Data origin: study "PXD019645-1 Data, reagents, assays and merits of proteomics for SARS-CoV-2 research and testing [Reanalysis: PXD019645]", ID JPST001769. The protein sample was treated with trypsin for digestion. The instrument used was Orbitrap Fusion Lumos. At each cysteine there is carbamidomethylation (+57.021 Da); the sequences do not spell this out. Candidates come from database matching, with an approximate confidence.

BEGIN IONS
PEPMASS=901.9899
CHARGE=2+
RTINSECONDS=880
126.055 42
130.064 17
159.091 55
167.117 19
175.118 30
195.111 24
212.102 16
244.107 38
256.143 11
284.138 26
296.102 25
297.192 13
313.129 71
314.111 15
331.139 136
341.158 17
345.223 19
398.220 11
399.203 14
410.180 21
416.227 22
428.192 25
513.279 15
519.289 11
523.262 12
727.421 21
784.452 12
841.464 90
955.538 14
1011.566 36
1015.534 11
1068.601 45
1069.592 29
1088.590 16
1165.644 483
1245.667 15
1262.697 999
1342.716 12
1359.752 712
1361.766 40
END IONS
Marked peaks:
mz,ion
159.091,imm W
167.117,internal PP-CO
175.118,y1+
195.111,internal PP
212.102,internal PGG
244.107,b2+
256.143,internal PW-CO
284.138,internal PW
313.129,b3-H2O+
331.139,b3+
341.158,internal GPW
345.223,y3+
519.289,internal PPPGGL
523.262,b5-H2O+
727.421,y6+
784.452,y7+
841.464,y8+
1011.566,y10+
1068.601,y11+
1165.644,y12+
1245.667,y13-NH3+
1262.697,y13+
1342.716,y14-NH3+
1359.752,y14+
First choice: WGSLPPPGGLGGPWVAVR, 99%
Formula: C86H127N23O20
Monoisotopic mass: 1801.9628 Da
Mass error: +1.4 ppm
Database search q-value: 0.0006
Precursor neutral mass: 1801.965 Da
Order not shown by the fragments: W1-G2, G9-L10, P13-V15, A16-V17